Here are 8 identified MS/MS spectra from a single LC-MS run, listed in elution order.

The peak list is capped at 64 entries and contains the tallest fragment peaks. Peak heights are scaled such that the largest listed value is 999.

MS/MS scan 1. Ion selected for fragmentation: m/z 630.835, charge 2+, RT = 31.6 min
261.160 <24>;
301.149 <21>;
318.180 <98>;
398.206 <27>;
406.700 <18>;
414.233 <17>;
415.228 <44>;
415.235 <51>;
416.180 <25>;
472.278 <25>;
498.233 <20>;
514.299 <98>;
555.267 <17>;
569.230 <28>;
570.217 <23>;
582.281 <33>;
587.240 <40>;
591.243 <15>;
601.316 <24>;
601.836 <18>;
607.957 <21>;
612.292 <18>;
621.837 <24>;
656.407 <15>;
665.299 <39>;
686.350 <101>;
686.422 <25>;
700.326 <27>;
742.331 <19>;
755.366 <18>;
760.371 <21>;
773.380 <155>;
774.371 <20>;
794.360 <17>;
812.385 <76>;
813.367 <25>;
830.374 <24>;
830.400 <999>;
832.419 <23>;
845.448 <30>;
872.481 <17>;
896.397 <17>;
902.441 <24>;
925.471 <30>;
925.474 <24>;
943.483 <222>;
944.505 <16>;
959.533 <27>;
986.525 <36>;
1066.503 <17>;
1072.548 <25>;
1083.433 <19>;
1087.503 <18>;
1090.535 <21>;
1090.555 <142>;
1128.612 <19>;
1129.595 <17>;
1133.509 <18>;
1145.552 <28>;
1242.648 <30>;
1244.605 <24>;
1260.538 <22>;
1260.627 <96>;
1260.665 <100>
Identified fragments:
  415.228 y4
  514.299 y5
  686.350 y7
  773.380 y8
  830.400 y9
  943.483 y10
  1090.555 y11
  318.180 b3
  398.206 y4-NH3
  612.292 y6-NH3
  755.366 y8-H2O
  812.385 y9-H2O
  813.367 y9-NH3
  406.700 y9-H2O(2+)
  925.474 y10-H2O
  1072.548 y11-H2O
  1260.665 precursor
  261.160 internal-FI
Assignment: AVFIGSGDVGNPK (confidence 0.99)

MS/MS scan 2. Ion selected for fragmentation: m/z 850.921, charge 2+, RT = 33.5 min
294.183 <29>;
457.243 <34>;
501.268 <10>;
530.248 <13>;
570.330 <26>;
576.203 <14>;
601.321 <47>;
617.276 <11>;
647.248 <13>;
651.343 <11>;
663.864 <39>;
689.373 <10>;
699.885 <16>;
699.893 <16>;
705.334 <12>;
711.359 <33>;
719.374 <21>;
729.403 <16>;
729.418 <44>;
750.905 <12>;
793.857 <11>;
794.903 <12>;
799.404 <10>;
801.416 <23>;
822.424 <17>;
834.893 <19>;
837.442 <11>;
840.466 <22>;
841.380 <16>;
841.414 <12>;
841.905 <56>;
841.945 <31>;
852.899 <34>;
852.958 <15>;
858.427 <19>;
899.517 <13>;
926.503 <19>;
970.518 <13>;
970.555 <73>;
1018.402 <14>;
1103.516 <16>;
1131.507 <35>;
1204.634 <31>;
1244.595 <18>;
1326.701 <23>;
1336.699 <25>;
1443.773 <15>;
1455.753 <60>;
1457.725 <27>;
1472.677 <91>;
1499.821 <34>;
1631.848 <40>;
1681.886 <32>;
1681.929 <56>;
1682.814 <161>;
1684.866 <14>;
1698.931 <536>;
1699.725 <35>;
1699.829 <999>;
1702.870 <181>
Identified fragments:
  294.183 y2
  457.243 y3
  570.330 y4
  926.503 y7
  1326.701 y11
  663.864 y11(2+)
  1455.753 y12
  576.203 b5
  647.248 b6
  1131.507 b10
  1244.595 b11
  719.374 y12-H2O(2+)
  1103.516 a10
  841.905 precursor-H2O(2+)
Assignment: NMESNAKENIIYFK (confidence 0.90)

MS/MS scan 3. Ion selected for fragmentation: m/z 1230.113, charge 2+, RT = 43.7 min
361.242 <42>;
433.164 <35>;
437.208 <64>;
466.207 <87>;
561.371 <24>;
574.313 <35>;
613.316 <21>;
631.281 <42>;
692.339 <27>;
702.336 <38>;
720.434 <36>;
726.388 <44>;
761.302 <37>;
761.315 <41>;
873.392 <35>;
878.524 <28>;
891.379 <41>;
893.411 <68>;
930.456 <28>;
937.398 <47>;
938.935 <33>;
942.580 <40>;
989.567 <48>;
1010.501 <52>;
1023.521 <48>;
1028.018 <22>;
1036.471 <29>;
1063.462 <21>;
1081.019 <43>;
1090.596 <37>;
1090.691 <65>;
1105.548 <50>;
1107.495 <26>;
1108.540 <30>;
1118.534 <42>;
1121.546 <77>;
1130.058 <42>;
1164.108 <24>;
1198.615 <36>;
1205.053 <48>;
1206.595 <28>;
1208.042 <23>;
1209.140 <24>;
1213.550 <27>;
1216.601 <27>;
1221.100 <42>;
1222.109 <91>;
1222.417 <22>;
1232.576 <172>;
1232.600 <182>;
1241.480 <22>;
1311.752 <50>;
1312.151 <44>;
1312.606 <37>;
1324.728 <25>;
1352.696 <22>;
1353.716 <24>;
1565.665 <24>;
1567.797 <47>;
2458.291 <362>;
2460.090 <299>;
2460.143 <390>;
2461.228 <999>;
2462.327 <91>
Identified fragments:
  361.242 y3
  561.371 y5
  989.567 y10
  1090.596 y11
  1352.696 y13
  1567.797 y16
  1036.471 b10
  1107.495 b11
  761.315 b7-H2O
  1221.100 precursor-H2O(2+)
Assignment: EYATGQEIGSADFTGNVSAVTITK (confidence 0.90)

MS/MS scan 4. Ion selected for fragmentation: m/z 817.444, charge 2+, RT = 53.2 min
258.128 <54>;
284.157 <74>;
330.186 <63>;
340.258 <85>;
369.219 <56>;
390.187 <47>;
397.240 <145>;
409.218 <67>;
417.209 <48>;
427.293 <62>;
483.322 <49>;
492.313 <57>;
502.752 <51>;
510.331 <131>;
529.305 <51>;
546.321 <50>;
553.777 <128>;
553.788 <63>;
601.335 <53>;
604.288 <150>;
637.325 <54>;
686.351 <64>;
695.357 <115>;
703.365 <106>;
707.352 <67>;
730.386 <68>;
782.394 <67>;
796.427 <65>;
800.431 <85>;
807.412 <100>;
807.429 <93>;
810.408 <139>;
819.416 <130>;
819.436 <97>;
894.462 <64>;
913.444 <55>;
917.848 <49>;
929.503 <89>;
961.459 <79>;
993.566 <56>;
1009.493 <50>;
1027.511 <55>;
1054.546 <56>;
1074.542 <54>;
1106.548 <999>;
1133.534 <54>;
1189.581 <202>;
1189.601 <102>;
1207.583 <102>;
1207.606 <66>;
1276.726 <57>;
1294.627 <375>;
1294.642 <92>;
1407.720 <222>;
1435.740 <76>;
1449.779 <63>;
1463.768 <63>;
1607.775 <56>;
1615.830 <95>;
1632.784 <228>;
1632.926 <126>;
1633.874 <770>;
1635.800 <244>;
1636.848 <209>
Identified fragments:
  409.218 y3
  637.325 y5
  894.462 y8
  1009.493 y9
  1106.548 y10
  553.777 y10(2+)
  1207.606 y11
  1294.627 y12
  1407.720 y13
  340.258 b3
  427.293 b4
  1189.581 y11-H2O
  695.357 y13-H2O(2+)
  510.331 b5-H2O
  1633.874 precursor
Assignment: ILISTPDISGDIFSR (confidence 0.99)

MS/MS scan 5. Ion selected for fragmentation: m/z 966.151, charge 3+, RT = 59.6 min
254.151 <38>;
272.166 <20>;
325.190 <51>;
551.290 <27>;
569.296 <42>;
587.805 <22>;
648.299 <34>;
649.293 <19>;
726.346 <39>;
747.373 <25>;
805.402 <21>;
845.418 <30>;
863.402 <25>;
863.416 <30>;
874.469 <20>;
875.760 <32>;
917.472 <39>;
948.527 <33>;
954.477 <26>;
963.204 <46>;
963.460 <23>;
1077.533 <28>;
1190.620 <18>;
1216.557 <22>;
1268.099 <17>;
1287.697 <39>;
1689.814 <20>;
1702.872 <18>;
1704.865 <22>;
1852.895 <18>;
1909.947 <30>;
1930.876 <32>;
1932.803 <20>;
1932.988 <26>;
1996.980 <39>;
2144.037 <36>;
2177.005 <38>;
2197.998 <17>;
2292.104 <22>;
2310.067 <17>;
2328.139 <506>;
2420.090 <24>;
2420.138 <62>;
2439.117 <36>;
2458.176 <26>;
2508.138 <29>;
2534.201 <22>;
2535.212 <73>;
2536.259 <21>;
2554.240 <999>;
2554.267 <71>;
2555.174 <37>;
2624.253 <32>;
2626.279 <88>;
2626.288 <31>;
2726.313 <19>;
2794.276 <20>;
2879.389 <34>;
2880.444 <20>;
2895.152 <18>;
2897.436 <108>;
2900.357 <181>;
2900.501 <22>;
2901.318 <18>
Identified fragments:
  726.346 y6
  863.402 y7
  1077.533 y9
  1190.620 y10
  1909.947 y17
  1996.980 y18
  2144.037 y19
  2328.139 y21
  2554.240 y23
  875.760 y24(3+)
  2726.313 y25
  272.166 b3
  569.296 b6
  2536.259 y23-H2O
  254.151 b3-H2O
  325.190 b4-H2O
  551.290 b6-H2O
Assignment: GITAPEPSFSPAFGEAFLTLHPTMYSK (confidence 0.90)

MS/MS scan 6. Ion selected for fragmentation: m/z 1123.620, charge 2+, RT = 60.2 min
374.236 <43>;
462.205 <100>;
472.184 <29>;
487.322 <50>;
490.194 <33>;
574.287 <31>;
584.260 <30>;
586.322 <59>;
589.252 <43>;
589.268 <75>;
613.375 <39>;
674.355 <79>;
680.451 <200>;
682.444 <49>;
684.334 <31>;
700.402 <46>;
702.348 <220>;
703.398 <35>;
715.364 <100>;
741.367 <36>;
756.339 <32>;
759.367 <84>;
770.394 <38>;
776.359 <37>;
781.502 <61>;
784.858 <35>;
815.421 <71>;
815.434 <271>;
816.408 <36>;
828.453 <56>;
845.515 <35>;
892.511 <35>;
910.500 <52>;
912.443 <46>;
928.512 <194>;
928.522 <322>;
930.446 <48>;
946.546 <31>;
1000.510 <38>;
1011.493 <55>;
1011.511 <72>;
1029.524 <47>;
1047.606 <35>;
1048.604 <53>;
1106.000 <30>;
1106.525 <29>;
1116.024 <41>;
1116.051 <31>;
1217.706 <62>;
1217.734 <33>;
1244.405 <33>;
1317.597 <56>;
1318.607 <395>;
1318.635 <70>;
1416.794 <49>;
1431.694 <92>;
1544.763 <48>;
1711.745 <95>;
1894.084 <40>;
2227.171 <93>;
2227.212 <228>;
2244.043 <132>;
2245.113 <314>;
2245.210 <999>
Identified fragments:
  374.236 y4
  487.322 y5
  845.515 y9
  946.546 y10
  1047.606 y11
  1217.706 y13
  715.364 b7
  930.446 b9
  1029.524 b10
  700.402 y15-H2O(2+)
  584.260 b6-H2O
  912.443 b9-H2O
  1011.511 b10-H2O
Assignment: SDASQLLNTVGLTTSTAVLGAVK (confidence 0.90)

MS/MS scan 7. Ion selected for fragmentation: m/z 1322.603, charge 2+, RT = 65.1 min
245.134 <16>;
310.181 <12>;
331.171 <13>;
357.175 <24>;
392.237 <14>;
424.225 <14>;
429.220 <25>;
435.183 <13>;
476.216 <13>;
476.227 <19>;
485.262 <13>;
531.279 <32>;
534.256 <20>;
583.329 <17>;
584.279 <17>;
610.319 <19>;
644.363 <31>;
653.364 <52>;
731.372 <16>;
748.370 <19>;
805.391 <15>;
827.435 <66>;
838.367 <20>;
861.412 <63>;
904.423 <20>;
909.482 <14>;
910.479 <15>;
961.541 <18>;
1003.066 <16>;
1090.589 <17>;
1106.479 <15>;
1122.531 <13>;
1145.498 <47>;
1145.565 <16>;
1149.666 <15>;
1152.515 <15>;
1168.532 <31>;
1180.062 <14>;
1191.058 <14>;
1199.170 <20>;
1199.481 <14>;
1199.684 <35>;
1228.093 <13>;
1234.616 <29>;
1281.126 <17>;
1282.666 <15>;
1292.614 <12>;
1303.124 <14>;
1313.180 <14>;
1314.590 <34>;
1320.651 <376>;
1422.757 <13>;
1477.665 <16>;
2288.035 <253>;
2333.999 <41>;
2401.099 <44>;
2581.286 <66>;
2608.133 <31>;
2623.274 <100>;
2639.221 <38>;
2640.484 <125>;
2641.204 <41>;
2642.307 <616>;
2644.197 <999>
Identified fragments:
  310.181 y2
  610.319 y5
  904.423 y7
  1106.479 y9
  2288.035 y19
  2401.099 y20
  357.175 b3
  748.370 b6
  805.391 b7
  1168.532 b10
  838.367 y14-NH3(2+)
  584.279 b5-NH3
  2644.197 precursor
Assignment: QDIPFFGFTDEQISDYMSNVYK (confidence 0.90)
Probable second peptide in the scan: ATFDVNNVNFTDLTELGFLDTPAK, 2+, precursor 1321.66. Ions: y5 531.279, b5 534.256, y6 644.363, b8 861.412, y9 961.541

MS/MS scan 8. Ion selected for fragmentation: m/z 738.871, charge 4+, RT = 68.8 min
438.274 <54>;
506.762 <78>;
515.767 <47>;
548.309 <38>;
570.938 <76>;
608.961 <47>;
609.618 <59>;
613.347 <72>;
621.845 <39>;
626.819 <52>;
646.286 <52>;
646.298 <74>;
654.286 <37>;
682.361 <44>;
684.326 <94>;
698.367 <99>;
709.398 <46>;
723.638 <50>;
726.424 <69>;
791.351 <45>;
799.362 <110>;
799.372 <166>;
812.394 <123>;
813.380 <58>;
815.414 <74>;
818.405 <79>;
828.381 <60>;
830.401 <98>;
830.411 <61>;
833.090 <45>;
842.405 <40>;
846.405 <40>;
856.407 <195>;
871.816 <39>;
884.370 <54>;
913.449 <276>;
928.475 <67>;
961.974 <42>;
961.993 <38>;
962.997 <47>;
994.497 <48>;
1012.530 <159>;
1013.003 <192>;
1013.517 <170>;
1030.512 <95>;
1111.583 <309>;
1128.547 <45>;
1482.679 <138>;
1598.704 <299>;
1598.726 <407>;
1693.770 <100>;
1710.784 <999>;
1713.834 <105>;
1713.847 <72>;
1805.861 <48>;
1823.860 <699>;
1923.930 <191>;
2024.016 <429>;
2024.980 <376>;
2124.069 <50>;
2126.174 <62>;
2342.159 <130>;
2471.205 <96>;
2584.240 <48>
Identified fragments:
  726.424 y6
  626.819 y10(2+)
  684.326 y11(2+)
  1482.679 y12
  799.362 y13(2+)
  1710.784 y14
  570.938 y14(3+)
  1823.860 y15
  961.974 y16(2+)
  2024.016 y17
  830.411 b8
  1030.512 b10
  709.398 y6-NH3
  1693.770 y14-NH3
  1805.861 y15-H2O
  812.394 b8-H2O
  813.380 b8-NH3
  1012.530 b10-H2O
  1013.517 b10-NH3
  1111.583 b11-H2O
Assignment: AIANIESMVTVIIDDDEYSFHLNSKK (confidence 0.90)

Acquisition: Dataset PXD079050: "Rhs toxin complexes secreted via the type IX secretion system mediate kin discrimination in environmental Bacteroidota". The sample material stems from Chryseobacterium nematophagum. Proteins were subjected to digestion with trypsin. Acquired on timsTOF HT.